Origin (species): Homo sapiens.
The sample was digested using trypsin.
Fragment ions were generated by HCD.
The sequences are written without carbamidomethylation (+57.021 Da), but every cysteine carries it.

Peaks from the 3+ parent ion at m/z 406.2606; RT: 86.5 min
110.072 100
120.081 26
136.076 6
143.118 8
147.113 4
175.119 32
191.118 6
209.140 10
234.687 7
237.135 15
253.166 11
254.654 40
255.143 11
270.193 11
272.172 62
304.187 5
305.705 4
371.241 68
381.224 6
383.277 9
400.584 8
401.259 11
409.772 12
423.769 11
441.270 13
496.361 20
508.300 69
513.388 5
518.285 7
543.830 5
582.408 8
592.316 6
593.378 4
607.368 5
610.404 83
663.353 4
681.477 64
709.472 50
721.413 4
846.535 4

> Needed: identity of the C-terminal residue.
Arginine (R).

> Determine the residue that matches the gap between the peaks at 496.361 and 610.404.
The peaks are 114.043 apart, matching asparagine (N) with residue mass 114.043.

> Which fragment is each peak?
175.12 y1 | 272.17 y2 | 371.24 y3 | 508.30 y4 | 254.65 y4^2 | 607.37 y5 | 304.19 y5^2 | 721.41 y6 | 270.19 b2 | 383.28 b3 | 496.36 b4 | 610.40 b5 | 305.71 b5^2 | 709.47 b6 | 846.54 b7 | 423.77 b7^2 | 255.14 y2-17 | 543.83 y9-17^2 | 253.17 b2-17 | 593.38 b5-17 | 582.41 a5 | 681.48 a6 | 400.58 p-17^3 | 209.14 internal-VH-28 | 237.14 internal-VH | 110.07 Imm-H

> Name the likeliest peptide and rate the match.
IRILNVHVPR
Conf.: 0.99

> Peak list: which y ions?
y1, y2, y3, y4, y5 and y6.

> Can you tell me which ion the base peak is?
m/z 110.072 is due to Imm-H, that is, the immonium ion of histidine.

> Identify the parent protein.
BPI fold-containing family B member 2 (BPIFB2, Q8N4F0), residues 69 to 78.